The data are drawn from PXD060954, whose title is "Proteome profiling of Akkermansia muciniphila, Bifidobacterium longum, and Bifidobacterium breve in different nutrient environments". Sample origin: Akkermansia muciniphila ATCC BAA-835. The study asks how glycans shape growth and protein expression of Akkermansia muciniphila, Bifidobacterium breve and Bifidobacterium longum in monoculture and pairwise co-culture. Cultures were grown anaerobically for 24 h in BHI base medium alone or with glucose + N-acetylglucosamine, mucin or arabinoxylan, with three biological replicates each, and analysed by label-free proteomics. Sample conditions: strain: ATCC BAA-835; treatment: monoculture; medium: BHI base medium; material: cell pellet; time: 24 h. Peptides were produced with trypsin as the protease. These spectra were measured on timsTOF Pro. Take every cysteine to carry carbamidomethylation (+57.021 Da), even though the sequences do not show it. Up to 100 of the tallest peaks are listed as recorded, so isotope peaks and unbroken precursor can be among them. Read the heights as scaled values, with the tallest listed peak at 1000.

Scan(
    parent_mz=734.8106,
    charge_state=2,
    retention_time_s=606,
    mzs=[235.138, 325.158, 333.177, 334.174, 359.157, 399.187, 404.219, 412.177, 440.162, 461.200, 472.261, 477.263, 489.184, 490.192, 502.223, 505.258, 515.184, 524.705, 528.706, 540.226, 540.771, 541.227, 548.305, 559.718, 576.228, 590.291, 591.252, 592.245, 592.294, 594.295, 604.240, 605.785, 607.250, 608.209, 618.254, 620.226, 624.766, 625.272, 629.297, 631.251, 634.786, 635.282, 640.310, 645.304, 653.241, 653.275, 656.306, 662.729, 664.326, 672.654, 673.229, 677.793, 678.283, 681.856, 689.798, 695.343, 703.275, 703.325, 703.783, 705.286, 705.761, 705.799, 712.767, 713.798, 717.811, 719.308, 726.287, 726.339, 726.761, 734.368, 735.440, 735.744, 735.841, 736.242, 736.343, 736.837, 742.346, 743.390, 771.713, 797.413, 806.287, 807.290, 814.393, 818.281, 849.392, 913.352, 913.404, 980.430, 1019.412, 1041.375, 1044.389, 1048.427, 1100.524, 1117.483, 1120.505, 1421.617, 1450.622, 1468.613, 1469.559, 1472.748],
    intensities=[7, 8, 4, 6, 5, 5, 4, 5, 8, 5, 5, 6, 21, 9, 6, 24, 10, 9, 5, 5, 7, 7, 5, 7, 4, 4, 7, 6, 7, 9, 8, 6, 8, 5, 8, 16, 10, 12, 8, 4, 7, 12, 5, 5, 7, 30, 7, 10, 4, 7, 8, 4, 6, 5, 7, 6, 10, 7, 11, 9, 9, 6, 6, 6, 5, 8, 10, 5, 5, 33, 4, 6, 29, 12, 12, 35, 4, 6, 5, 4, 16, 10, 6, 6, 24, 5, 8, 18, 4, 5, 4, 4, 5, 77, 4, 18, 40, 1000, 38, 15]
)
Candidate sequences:
1. YGMHMDAASTAADK (prob. 0.90)
Modifications: none
Chemical formula: C60H93N17O22S2
Monoisotopic mass: 1467.6122 Da
Matched intensity: 66%
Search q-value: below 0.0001
Source protein: Beta-phosphoglucomutase family hydrolase (Amuc_1649, B2UM24)
Species: Akkermansia muciniphila
Fragment assignments: 333.177 = y_3; 505.258 = y_5; 592.294 = y_6; 849.392 = y_9; 980.430 = y_10; 1117.483 = y_11; 624.766 = y_12++; 653.275 = y_13++; 489.184 = b_4; 620.226 = b_5; 806.287 = b_7; 604.240 = b_12++; 645.304 = y_7-H2O; 559.718 = b_11-H2O++; 726.287 = precursor-NH3++; 1468.613 = precursor; 490.192 = b_4 isotope; 625.272 = y_12++ isotope; 807.290 = b_7 isotope